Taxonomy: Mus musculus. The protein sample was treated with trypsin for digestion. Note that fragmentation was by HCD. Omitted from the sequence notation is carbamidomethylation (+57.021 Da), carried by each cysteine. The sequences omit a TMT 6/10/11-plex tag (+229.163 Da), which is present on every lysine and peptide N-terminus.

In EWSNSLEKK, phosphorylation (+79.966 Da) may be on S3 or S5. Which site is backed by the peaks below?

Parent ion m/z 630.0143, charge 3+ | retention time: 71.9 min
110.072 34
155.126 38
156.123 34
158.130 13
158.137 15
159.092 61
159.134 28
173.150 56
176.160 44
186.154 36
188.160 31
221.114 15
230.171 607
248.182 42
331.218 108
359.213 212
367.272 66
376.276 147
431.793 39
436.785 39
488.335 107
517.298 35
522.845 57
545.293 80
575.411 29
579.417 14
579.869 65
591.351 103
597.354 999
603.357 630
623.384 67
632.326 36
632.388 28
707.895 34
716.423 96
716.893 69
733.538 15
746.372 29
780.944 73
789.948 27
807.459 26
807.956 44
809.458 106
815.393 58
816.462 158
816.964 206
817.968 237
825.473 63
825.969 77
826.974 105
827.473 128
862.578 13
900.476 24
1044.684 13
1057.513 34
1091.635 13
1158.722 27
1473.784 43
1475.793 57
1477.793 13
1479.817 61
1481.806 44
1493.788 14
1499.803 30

S5 carries the modification: EWSNS[+79.9663]LEKK. Localization to S5 is in line with b3 at 632.326 and b4 at 746.372; localization to S3 is not.

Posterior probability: 99%
Marked peaks:
376.276 y1
733.538 y2
367.272 y2^2+
862.578 y3
431.793 y3^2+
488.335 y4^2+
359.213 b1
545.293 b2
632.326 b3
746.372 b4
1044.684 y5-H3PO4
522.845 y5-H3PO4^2+
1158.722 y6-H3PO4
579.869 y6-H3PO4^2+
623.384 y7-H3PO4^2+
716.423 y8-H3PO4^2+
815.393 b5-H3PO4
1057.513 b7-H3PO4
707.895 b8-H3PO4^2+
331.218 a1
517.298 a2
597.354 precursor-H3PO4^3+
159.092 immonium W
230.171 cleaved tag